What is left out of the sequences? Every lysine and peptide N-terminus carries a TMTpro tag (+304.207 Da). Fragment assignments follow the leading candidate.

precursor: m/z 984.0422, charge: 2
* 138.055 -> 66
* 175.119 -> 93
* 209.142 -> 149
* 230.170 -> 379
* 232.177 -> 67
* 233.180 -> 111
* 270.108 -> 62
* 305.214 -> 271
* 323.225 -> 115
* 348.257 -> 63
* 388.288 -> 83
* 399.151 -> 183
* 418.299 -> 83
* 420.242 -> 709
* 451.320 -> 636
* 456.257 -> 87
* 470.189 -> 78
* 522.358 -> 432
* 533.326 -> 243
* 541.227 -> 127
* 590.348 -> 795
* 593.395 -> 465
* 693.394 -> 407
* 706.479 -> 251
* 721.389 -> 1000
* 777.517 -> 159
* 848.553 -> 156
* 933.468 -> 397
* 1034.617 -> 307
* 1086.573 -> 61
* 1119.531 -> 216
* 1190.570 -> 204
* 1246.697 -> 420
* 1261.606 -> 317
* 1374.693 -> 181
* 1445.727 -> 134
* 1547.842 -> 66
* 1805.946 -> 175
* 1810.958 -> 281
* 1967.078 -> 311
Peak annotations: {"y1": 451.32, "y2": 522.36, "y3": 593.40, "y4": 706.48, "y5": 777.52, "y6": 848.55, "y8": 1034.62, "y10": 1246.70, "y13": 1547.84, "b1": 420.24, "b2": 533.33, "b3": 590.35, "b4": 721.39, "b6": 933.47, "b8": 1119.53, "b9": 1190.57, "b10": 1261.61, "b11": 1374.69, "b12": 1445.73, "a4": 693.39, "parent": 1967.08, "internal PDG": 270.11, "internal PDGE": 399.15, "internal PDGEA": 470.19, "internal PDGEAA": 541.23, "intact tag": 305.21}
Best candidate: DLGMPDGEAALAAK
Assignment confidence: confident
PTMs: only the fixed ones
Theoretical neutral mass: 1966.0691 Da
Matched intensity: 82%
Bond coverage: 11 of 13
Source protein: KN motif and ankyrin repeat domain-containing protein 2 (KANK2, Q63ZY3)
Location: 275-288
Taxon: Homo sapiens
Stretches of unproven order: P5-D6, G7-E8

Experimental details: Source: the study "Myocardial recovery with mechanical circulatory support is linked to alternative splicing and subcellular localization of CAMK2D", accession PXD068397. The specimen is from Homo sapiens. The digestion used trypsin. MS instrument: Q Exactive HF-X. The peak lists were processed by MaxQuant, which moves fragments of known charge to their 1+ m/z.